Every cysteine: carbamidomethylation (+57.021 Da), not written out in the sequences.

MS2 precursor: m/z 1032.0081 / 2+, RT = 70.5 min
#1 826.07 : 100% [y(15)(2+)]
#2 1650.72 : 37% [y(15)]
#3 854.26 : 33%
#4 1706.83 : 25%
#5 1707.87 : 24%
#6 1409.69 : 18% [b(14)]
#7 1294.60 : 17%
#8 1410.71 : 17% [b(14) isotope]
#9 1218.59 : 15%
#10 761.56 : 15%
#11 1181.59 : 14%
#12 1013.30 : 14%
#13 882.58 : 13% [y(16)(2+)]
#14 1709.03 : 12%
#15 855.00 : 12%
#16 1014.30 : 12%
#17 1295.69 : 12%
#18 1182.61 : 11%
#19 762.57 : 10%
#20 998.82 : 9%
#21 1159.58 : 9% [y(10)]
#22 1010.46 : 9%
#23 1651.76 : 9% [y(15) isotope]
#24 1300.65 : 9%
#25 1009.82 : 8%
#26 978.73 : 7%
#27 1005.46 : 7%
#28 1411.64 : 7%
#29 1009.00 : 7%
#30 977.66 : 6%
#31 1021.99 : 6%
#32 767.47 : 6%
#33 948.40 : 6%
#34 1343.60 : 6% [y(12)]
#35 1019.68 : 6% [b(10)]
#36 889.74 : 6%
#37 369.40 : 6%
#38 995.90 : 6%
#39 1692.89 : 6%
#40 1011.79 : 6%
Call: VSIIPPIALN(deam)STDSDGFCR
Match probability: 0.85
Runners-up: none
Mods: deamidation on N10
Formula: C89H143N23O31S
Theoretical neutral mass: 2062.0041 Da
Error: -1.2 ppm
Share of listed intensity explained: 39%
Cleavages seen: 6 of 18
Protein: Diacylglycerol kinase eta (Dgkh, D3YXJ0)
Residues: 302-320
Taxon: Mus musculus
Residues the ladder does not order: V1-I3, P5-I7, A8-L9, S11-S14, D15-R19

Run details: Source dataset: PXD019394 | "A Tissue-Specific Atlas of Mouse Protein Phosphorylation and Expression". Biological source: Mus musculus. Recorded for this sample: run type: fraction series; material: brain; extract: whole proteome, in-gel tryptic digest; fraction: 4. Digestion protease: trypsin. Mass spectrometer: LTQ Orbitrap. Fragmentation method: CID. Fragment tolerance: 0.5 m/z.